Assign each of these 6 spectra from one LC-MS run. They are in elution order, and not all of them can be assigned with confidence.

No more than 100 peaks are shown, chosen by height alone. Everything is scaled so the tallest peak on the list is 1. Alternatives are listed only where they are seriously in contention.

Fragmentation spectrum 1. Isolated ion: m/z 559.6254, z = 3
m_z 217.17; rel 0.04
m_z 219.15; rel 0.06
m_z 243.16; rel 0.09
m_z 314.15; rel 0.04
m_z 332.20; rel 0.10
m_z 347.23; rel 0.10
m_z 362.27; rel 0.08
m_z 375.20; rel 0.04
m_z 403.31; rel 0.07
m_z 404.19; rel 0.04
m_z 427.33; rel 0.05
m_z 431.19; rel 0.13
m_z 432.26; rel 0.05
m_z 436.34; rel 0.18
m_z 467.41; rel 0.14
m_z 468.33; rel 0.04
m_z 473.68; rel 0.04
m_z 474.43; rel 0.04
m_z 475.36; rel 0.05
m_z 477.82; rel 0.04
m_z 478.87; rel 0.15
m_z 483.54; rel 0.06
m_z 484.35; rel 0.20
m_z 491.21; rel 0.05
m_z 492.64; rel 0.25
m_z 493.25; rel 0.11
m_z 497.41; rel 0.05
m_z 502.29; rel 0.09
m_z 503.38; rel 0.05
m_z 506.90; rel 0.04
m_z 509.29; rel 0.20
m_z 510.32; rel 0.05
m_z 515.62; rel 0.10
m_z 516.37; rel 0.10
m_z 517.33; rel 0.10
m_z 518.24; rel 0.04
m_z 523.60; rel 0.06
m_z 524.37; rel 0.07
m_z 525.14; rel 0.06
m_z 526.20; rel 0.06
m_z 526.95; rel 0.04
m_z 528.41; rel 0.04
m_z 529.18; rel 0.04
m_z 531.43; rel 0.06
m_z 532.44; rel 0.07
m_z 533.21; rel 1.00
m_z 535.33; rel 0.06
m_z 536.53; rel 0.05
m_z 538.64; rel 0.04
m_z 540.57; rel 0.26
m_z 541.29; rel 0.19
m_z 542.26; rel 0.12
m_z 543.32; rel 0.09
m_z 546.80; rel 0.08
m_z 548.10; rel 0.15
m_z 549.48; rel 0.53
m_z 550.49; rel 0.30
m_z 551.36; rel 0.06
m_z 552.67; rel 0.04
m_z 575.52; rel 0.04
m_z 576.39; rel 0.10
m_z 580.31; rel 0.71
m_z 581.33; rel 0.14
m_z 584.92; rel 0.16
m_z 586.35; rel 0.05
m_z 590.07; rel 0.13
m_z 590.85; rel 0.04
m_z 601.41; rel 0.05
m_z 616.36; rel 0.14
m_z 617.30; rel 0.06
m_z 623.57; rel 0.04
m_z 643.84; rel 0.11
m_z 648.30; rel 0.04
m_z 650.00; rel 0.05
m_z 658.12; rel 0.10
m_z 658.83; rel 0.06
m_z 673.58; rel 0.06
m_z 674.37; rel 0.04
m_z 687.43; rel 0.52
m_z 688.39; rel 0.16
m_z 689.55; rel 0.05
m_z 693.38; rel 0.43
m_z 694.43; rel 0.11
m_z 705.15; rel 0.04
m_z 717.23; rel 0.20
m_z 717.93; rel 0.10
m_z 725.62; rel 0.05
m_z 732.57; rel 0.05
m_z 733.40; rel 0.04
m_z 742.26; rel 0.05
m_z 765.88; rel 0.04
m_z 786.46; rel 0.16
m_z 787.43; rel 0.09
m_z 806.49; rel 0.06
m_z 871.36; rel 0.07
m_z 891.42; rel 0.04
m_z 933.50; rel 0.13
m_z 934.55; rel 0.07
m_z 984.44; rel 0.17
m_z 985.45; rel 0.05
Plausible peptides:
- [Carbamidomethyl]-GKLDGNNDLIAFSQK (more likely than not, 70%)
Matched peaks: 362.27: y3, 509.29: y4, 580.31: y5, 693.38: y6, 347.23: y6^2+, 806.49: y7, 717.93: y13^2+, 243.16: b2, 528.41: b5, 871.36: b8, 436.34: b8^2+, 984.44: b9, 492.64: b9^2+, 549.48: b10^2+, 584.92: b11^2+, 581.33: y5 M+1, 694.43: y6 M+1, 985.45: b9 M+1

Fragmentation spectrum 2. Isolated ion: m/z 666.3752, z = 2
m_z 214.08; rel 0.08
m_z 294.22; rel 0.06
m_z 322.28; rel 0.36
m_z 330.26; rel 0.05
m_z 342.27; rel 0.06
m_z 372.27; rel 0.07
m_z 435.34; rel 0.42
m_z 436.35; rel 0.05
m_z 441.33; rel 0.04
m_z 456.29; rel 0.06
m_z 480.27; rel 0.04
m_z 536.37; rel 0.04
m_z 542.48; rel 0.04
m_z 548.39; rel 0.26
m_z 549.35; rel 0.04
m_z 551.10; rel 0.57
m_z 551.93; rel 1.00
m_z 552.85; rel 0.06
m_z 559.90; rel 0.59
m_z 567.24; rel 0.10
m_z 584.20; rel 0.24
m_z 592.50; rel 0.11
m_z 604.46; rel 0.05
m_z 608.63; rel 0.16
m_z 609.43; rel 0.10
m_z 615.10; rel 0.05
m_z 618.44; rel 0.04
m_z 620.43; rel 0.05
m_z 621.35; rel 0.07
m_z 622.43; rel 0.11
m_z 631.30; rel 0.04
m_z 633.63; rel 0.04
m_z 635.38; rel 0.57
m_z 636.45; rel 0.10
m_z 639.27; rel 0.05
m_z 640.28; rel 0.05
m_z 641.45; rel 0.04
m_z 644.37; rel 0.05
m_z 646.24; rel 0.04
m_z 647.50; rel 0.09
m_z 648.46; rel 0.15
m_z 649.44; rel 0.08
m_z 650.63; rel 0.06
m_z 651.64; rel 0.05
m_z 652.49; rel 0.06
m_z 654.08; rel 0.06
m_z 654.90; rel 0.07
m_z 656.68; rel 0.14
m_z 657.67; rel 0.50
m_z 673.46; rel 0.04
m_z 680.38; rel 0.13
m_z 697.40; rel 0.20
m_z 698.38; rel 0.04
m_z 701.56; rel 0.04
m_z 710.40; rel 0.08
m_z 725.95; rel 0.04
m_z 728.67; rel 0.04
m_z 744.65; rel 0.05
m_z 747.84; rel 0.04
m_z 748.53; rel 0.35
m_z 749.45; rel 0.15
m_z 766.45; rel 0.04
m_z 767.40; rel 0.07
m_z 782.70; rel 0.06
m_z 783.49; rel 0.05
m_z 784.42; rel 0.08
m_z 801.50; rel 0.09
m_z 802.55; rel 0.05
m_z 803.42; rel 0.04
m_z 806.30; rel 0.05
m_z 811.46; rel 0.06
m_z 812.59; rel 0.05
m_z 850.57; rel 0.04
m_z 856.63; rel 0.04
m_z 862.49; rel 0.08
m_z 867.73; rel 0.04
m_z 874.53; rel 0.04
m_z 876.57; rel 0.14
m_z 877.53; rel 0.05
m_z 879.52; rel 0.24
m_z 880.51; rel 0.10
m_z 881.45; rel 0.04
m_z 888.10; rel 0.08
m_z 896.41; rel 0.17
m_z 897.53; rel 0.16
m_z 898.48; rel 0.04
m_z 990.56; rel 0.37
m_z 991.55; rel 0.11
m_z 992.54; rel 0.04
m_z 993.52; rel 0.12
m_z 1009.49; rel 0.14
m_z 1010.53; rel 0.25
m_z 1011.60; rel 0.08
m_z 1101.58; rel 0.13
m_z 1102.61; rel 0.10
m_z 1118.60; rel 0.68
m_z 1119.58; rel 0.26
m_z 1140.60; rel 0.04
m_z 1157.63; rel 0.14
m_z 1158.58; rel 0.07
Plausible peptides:
- [Carbamidomethyl]-GVQNQLSLLFR (more likely than not, 80%)
Matched peaks: 322.28: y2, 435.34: y3, 548.39: y4, 635.38: y5, 748.53: y6, 876.57: y7, 990.56: y8, 1118.60: y9, 559.90: y9^2+, 214.08: b2, 342.27: b3, 456.29: b4, 584.20: b5, 697.40: b6, 784.42: b7, 897.53: b8, 1010.53: b9, 1157.63: b10, 618.44: y5-17, 567.24: b5-17, 680.38: b6-17, 766.45: b7-18, 767.40: b7-17, 879.52: b8-18, 993.52: b9-17, 1140.60: b10-17, 657.67: p-18^2+, 436.35: y3 M+1, 549.35: y4 M+1, 636.45: y5 M+1, 698.38: b6 M+1, 749.45: y6 M+1, 877.53: y7 M+1, 898.48: b8 M+1, 991.55: y8 M+1, 1011.60: b9 M+1, 1119.58: y9 M+1, 1158.58: b10 M+1

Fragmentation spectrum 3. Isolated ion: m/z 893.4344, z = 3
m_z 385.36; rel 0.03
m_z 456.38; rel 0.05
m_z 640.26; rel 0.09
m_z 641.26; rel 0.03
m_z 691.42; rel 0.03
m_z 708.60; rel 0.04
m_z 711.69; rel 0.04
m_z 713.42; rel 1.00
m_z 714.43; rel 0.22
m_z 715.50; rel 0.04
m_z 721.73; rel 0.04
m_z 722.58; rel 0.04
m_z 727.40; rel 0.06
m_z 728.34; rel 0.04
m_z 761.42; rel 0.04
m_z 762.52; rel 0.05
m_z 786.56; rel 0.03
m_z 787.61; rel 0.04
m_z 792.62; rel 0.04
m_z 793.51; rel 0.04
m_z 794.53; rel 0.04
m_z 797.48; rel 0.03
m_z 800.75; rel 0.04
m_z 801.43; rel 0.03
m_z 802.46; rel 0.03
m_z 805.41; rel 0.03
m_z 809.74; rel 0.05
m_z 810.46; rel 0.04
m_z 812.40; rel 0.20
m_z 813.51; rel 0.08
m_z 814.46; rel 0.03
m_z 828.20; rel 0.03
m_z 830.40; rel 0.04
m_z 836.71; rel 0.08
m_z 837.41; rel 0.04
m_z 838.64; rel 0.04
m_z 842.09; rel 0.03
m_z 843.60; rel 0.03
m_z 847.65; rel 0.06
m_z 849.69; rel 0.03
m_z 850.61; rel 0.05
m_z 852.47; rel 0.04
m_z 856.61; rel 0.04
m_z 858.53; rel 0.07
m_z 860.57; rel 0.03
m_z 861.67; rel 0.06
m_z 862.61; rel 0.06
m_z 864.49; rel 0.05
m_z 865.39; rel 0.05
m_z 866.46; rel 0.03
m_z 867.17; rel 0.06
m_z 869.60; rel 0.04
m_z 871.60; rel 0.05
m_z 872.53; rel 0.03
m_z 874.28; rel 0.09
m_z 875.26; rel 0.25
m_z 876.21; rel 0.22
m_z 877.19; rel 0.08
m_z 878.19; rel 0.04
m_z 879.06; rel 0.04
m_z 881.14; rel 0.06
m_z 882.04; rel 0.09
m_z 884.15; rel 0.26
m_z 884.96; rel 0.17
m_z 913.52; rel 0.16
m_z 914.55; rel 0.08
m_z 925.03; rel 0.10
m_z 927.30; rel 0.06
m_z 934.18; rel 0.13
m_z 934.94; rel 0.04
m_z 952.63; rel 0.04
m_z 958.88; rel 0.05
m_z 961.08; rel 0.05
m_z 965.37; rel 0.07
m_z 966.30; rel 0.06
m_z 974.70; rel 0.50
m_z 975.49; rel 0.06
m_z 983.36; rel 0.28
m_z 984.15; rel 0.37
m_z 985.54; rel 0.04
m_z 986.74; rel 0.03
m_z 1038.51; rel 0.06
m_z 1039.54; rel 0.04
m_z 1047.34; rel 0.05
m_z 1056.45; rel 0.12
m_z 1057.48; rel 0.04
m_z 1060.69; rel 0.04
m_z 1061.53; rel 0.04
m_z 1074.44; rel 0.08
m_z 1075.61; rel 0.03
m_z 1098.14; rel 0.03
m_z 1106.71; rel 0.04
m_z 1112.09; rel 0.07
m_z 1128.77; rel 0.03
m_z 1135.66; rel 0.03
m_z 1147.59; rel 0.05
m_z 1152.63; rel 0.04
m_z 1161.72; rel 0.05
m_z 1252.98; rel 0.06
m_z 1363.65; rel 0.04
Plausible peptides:
- [Carbamidomethyl]-EIVGHGEIPYYTDSFTVPC[Carbamidomethyl]PAIR (more likely than not, 65%)
Matched peaks: 713.42: y6, 812.40: y7, 913.52: y8, 1060.69: y9, 1147.59: y10, 1363.65: y12, 1152.63: b10, 934.18: b16^2+, 983.36: b17^2+, 925.03: b16-18^2+, 974.70: b17-18^2+, 874.28: b15-18^2+ or b8-18, 714.43: y6 M+1, 813.51: y7 M+1, 914.55: y8 M+1

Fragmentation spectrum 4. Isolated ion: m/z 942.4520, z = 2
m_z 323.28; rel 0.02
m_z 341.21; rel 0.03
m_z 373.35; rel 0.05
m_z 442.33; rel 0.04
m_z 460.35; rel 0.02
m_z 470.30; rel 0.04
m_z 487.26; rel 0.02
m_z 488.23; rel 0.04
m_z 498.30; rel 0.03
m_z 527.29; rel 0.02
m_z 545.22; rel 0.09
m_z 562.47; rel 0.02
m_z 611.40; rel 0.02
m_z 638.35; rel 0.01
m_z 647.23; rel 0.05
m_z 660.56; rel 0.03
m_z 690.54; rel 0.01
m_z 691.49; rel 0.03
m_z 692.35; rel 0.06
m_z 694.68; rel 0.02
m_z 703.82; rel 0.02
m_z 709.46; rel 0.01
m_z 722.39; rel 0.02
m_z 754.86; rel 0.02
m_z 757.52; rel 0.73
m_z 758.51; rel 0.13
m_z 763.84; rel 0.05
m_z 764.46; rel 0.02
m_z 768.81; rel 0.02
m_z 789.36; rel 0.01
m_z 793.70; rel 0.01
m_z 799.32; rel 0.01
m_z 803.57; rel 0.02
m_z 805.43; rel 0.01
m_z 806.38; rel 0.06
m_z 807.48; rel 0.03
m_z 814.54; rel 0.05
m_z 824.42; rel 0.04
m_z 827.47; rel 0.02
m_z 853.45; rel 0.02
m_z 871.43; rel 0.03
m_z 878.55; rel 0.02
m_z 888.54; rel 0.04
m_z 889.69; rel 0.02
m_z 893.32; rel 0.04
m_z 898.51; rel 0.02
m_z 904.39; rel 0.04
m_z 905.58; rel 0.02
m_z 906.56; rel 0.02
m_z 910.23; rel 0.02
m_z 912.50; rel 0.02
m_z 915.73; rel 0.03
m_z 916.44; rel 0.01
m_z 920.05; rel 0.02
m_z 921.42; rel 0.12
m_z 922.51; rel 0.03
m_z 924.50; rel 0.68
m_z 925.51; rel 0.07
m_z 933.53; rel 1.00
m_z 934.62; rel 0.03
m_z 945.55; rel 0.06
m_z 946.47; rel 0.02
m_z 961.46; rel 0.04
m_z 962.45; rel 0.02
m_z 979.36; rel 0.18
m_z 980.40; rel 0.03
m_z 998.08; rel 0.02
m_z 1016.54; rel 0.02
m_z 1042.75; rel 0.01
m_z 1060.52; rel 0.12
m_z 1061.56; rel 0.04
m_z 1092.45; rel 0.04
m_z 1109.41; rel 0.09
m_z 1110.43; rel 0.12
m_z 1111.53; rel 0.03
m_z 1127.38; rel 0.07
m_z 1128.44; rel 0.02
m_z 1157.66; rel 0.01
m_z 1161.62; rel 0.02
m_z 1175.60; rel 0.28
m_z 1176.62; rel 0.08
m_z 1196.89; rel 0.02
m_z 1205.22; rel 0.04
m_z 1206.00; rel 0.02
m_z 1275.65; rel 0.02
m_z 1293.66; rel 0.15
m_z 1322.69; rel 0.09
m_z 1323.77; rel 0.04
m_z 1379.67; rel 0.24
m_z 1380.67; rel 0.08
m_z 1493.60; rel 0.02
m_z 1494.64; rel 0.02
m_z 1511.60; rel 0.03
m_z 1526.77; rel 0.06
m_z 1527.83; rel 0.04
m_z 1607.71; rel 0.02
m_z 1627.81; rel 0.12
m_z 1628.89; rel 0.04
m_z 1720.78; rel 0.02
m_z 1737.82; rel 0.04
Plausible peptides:
- QQTFGFDDGMPC[Propionamide]ILLK (more likely than not, 75%)
Matched peaks: 373.35: y3, 660.56: y5, 757.52: y6, 888.54: y7, 945.55: y8, 1060.52: y9, 1175.60: y10, 1322.69: y11, 1379.67: y12, 1526.77: y13, 763.84: y13^2+, 1627.81: y14, 814.54: y14^2+, 878.55: y15^2+, 824.42: b7, 1127.38: b10, 1511.60: b13, 871.43: y7-17, 341.21: b3-17, 488.23: b4-17, 545.22: b5-17, 691.49: b6-18, 692.35: b6-17, 806.38: b7-18, 921.42: b8-18, 979.36: b9-17, 1109.41: b10-18, 1110.43: b10-17, 1493.60: b13-18, 1494.64: b13-17, 933.53: p-18^2+, 758.51: y6 M+1, 889.69: y7 M+1, 946.47: y8 M+1, 980.40: b9-17 M+1, 1061.56: y9 M+1, 1111.53: b10-17 M+1, 1128.44: b10 M+1, 1176.62: y10 M+1, 1323.77: y11 M+1, 1380.67: y12 M+1, 1527.83: y13 M+1, 1628.89: y14 M+1

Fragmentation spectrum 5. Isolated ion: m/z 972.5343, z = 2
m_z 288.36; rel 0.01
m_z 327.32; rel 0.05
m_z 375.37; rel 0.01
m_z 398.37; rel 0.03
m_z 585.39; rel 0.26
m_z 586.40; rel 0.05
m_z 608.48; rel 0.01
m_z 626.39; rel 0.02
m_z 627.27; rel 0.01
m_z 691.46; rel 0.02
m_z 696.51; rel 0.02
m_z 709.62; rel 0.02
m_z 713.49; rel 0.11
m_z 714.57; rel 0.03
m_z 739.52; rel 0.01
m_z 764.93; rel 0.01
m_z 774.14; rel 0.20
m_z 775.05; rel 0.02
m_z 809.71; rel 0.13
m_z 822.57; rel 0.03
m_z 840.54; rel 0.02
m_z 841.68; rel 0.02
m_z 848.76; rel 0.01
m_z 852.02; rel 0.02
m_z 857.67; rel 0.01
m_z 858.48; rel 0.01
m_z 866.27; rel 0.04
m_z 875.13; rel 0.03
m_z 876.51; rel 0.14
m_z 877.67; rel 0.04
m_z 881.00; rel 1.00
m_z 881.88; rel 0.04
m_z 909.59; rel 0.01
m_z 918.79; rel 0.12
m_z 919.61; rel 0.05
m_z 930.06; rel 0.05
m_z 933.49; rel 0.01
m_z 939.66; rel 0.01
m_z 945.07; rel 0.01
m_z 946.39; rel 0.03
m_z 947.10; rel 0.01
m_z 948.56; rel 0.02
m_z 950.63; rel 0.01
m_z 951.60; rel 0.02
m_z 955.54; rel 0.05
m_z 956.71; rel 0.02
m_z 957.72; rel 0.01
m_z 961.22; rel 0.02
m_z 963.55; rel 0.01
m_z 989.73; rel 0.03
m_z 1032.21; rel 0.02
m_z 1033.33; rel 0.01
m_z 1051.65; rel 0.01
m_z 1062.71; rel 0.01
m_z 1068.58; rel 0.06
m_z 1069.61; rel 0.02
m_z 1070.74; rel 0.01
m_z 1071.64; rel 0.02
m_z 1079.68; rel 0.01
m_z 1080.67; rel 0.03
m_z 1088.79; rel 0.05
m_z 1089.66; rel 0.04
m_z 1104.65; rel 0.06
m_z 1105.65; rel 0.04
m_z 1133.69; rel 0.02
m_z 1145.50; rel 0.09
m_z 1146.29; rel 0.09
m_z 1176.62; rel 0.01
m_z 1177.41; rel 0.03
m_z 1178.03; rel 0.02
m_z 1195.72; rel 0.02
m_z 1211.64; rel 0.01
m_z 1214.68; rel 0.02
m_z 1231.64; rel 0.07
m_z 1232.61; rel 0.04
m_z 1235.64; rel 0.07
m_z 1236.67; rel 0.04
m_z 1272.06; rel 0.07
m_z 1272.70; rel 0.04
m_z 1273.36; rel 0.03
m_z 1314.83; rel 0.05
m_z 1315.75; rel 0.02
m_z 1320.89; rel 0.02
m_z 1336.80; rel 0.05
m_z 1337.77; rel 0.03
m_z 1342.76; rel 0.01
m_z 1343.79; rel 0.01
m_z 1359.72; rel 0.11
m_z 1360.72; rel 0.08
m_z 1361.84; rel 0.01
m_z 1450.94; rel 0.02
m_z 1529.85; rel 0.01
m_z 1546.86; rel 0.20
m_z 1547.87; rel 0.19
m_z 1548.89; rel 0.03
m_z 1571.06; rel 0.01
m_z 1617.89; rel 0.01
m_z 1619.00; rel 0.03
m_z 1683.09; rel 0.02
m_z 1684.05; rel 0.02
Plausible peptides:
- [Carbamidomethyl]-GVLAPLTMDIYQPILSR (more likely than not, 70%)
Matched peaks: 585.39: y5, 713.49: y6, 876.51: y7, 989.73: y8, 1104.65: y9, 1235.64: y10, 1336.80: y11, 1546.86: y13, 774.14: y13^2+, 809.71: y14^2+, 327.32: b3, 398.37: b4, 840.54: b8, 955.54: b9, 1068.58: b10, 1231.64: b11, 1359.72: b12, 1683.09: b15, 822.57: b8-18, 586.40: y5 M+1, 714.57: y6 M+1, 877.67: y7 M+1, 956.71: b9 M+1, 1069.61: b10 M+1, 1105.65: y9 M+1, 1232.61: b11 M+1, 1236.67: y10 M+1, 1337.77: y11 M+1, 1360.72: b12 M+1, 1547.87: y13 M+1, 1684.05: b15 M+1

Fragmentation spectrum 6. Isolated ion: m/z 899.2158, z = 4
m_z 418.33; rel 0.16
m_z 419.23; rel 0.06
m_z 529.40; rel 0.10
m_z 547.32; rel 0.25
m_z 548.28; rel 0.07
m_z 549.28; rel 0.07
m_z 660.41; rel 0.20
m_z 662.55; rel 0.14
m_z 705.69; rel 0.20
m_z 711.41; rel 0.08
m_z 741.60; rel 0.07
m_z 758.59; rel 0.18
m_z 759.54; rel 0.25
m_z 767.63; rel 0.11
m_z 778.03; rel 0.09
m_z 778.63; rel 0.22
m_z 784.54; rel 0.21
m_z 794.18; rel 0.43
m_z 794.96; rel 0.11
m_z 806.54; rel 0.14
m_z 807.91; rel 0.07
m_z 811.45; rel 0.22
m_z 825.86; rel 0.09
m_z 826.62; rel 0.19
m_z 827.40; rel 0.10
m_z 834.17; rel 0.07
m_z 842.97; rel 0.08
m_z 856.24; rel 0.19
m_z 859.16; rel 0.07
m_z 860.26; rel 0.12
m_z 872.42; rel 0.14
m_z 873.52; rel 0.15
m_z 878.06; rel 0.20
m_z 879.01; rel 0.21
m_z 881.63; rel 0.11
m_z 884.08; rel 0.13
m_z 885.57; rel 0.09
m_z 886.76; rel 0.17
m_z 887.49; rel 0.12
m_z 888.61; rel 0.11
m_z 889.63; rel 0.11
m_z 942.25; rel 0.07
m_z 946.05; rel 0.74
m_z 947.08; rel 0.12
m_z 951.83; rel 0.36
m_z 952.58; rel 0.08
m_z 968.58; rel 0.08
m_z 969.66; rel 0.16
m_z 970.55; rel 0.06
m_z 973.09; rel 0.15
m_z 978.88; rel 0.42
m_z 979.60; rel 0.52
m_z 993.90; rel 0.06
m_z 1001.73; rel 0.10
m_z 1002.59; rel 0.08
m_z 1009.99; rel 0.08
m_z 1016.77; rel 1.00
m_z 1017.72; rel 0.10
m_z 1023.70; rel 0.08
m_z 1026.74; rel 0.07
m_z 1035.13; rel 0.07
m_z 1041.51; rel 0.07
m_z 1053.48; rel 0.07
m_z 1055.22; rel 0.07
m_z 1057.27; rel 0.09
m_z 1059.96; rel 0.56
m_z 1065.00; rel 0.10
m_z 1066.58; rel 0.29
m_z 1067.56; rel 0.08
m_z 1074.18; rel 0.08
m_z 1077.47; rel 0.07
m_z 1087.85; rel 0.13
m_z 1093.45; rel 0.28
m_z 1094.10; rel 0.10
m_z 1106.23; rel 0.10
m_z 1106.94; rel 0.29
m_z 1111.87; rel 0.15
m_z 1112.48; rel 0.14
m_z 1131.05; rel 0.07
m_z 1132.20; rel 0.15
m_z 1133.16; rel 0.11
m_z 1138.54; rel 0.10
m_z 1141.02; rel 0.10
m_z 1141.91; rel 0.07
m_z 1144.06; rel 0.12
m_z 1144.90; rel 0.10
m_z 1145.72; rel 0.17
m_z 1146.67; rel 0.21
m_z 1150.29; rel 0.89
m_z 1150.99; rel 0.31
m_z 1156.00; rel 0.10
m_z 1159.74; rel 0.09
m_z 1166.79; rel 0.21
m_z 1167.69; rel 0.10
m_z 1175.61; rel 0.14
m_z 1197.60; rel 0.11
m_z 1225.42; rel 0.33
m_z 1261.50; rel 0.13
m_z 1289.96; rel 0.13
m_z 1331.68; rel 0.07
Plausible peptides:
- [Carbamidomethyl]-GPVKTDTVLPIHAEAPAFTEMSVEQEVLETGIK (about even, 45%)
Matched peaks: 418.33: y4, 547.32: y5, 660.41: y6, 759.54: y7, 1145.72: y10, 1331.68: y12, 968.58: b9, 758.59: b14^2+, 794.18: b15^2+, 878.06: b17^2+, 951.83: b18^2+, 1066.58: b20^2+, 1132.20: b21^2+, 1175.61: b22^2+, 1225.42: b23^2+, 1289.96: b24^2+, 946.05: b26^3+, 978.88: b27^3+, 1059.96: b29^3+, 1150.29: b32^3+, 741.60: y7-18, 1131.05: y21-18^2+, 1016.77: y9 or b28^3+, 419.23: y4 M+1, 548.28: y5 M+1

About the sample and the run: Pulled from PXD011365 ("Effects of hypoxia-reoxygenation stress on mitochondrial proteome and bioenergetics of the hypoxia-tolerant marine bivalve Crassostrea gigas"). Source organism: Magallana gigas. Conditions of this sample: material: gill mitochondria; extract: phosphoprotein-enriched mitochondrial proteins. Digestion protease: trypsin. Fragmentation: CID. MS2 resolution: low (0.5 m/z tolerance).